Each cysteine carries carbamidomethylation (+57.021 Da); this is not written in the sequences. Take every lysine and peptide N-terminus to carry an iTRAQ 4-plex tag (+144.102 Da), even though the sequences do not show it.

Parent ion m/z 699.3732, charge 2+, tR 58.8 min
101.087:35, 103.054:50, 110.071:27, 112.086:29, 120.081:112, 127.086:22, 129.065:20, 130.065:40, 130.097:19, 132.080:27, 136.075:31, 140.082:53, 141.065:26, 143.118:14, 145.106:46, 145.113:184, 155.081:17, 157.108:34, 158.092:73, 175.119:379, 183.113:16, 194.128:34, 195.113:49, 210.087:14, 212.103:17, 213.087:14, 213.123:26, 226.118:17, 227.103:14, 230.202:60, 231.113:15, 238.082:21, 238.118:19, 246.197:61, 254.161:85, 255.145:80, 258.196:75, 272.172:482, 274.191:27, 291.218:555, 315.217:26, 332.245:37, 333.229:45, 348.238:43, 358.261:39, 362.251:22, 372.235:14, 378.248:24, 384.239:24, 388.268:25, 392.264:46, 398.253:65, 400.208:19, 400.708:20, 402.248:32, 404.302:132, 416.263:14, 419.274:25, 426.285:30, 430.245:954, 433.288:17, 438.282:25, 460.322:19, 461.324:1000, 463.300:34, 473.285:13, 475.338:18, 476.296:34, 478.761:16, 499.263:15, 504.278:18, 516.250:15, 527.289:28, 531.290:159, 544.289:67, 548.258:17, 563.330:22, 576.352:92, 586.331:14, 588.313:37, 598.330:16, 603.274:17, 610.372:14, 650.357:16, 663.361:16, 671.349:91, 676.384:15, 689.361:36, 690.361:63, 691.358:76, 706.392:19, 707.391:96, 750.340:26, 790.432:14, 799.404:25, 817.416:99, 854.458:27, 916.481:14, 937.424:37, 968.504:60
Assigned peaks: 291.218 [y1], 404.302 [y2], 461.324 [y3], 576.352 [y4], 707.391 [y5], 854.458 [y6], 968.504 [y7], 258.196 [b1], 315.217 [b2], 430.245 [b3], 544.289 [b4], 691.358 [b5], 937.424 [b7], 274.191 [y1-NH3], 230.202 [a1], 402.248 [a3], 663.361 [a5], 120.081 [immonium F]
Putative peptide: IGN(deam)NFMDGLK
Estimated confidence: 0.99
Modified residues: deamidation on N3
Elemental formula: C56[13C]6H100N14[15N]2O18S
Theoretical neutral mass: 1396.7264 Da
Error: +3.9 ppm
Bond coverage: 9 of 9
Protein: Calponin-1 (CNN1, P51911)
Observed mass: 1396.732 Da
Order not fixed by the main ion series: none

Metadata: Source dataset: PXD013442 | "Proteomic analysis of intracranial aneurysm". Sampled organism(s): Homo sapiens. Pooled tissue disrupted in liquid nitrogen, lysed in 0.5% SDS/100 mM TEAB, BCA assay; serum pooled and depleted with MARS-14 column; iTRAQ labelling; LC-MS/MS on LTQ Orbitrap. Conditions of this sample: material: brain vessel tissue; groups in itraq mix: control and three intracranial aneurysm subgroups (pooled). The proteins had been digested by trypsin. Precursors were fragmented using HCD; instrument: LTQ Orbitrap.